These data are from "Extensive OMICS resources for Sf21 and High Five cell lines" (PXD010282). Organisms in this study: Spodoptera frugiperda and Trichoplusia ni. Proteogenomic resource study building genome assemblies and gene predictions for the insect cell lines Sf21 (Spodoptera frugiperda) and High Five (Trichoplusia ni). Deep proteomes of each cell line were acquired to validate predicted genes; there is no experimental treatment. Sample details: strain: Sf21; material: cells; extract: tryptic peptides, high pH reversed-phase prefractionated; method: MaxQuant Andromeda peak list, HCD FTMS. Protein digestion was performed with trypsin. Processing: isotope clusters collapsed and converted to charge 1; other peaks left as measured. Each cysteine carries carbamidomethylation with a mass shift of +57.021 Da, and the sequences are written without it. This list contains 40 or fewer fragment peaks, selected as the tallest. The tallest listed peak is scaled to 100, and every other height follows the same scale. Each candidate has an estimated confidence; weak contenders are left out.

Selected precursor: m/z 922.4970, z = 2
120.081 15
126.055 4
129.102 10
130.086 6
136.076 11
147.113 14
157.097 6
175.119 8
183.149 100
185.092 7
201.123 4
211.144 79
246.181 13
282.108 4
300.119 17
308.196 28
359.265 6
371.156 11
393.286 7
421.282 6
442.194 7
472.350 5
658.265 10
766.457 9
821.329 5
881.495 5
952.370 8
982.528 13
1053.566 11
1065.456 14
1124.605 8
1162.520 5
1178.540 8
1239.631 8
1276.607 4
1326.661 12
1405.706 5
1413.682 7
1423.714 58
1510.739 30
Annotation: y1 at 147.113 | y2 at 246.181 | y3 at 359.265 | y4 at 472.350 | y6 at 766.457 | y8 at 982.528 | y9 at 1053.566 | y10 at 1124.605 | y11 at 1239.631 | y12 at 1326.661 | y13 at 1423.714 | b2 at 211.144 | b3 at 308.196 | b4 at 421.282 | y1-H2O at 129.102 | y1-NH3 at 130.086 | y13-H2O at 1405.706 | a2 at 183.149 | a4 at 393.286 | int. PS-CO at 157.097 | int. PS at 185.092 | int. PSD-H2O at 282.108 | int. PSD at 300.119 | int. PSDA at 371.156 | int. PSDAA at 442.194 | imm Y at 136.076
Top candidate: PLPLPSDAATDYMLIVK, 0.99
Modifications: none
Intensity explained: 78%
Taxon: Spodoptera frugiperda
Order not fixed by the main ion series: P1-L2, T10-D11, Y12-M13